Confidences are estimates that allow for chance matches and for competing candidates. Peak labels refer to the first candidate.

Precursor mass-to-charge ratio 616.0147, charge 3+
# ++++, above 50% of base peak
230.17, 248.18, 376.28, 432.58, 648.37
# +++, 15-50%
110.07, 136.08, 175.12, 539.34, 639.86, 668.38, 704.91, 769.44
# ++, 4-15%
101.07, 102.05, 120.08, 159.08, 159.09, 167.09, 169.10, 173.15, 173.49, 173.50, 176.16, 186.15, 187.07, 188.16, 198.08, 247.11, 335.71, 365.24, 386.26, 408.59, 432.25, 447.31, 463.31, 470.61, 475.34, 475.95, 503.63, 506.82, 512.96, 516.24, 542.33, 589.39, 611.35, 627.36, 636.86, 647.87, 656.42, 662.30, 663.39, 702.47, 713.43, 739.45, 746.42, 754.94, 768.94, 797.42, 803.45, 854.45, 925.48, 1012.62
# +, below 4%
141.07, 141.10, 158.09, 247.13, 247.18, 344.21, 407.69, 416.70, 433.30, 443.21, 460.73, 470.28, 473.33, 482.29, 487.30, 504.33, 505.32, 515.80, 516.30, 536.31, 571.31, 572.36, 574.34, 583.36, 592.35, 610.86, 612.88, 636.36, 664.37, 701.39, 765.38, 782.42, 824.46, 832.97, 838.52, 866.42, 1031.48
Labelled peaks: 101.07 immonium Q; 110.07 immonium H; 159.09 immonium W; 230.17 tag ion; 376.28 y1; 407.69 b7-H2O++; 416.70 b7++; 443.21 b8-H2O++; 475.34 y2; 516.24 b9++; 542.33 y8-H2O++; 572.36 y3-NH3; 589.39 y3; 702.47 y4; 1031.48 b9
Proposed sequence: NWHHGLSAQILNVK[TMT6plex]
Reliability: fair
Measured neutral mass: 1845.022 Da

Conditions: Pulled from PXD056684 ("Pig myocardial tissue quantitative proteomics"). Origin (species): Sus scrofa domesticus. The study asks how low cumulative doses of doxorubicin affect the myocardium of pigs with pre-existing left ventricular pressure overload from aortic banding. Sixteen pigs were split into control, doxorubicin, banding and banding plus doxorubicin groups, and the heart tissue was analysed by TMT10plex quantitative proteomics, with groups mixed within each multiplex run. Sample details: strain: Large White; material: myocardial tissue. Digestion was done with trypsin. MS/MS on Orbitrap Fusion, fragmentation by HCD.